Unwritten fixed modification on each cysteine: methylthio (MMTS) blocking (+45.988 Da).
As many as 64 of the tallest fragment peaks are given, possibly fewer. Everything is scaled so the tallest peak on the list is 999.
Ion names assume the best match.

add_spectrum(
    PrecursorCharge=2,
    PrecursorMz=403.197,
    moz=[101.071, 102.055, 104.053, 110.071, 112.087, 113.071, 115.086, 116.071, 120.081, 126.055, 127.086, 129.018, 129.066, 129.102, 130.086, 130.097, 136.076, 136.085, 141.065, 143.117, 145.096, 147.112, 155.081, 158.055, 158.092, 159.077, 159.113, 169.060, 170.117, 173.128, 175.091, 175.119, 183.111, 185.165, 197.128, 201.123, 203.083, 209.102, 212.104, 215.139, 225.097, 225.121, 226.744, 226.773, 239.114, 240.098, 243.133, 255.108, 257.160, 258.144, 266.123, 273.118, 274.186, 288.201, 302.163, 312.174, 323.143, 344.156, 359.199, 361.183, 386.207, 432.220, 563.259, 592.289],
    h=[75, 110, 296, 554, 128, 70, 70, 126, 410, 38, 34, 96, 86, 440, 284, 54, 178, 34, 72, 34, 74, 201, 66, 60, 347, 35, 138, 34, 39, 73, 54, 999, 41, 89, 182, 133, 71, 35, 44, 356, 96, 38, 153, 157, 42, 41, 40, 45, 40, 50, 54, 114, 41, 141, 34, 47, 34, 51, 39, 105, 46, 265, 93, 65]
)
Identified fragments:
y1 +R: 175.119
y3 +AD: 361.183
y4 +A: 432.220
y5 +M: 563.259
b2 +EL: 243.133
y1-NH3: 158.092
y2-NH3: 273.118
y3-NH3: 344.156
b2-H2O: 225.121
a1: 102.055
a2: 215.139
immonium M: 104.053
immonium R-NH3: 112.087
Peptide matches:
1. ELMAADR, probability 90%
PTMs: none; Molecular formula: C32H56N10O12S; Monoisotopic mass: 804.3800 Da; Share of listed intensity explained: 36%; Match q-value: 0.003; Protein: Caspase-2 (CASP2, P42575); Residues: 16-22; Neutral mass: 804.379 Da

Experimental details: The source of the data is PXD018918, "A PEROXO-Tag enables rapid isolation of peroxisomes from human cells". Sample organism: Homo sapiens. Conditions of this sample: strain: HEK293T; material: whole-cell lysate; extract: none (whole-cell digest); pool: Control-PEROXO and HA-PEROXO cells combined, high pH fractionated. Proteins were proteolysed with trypsin. MS instrument: Q Exactive HF-X.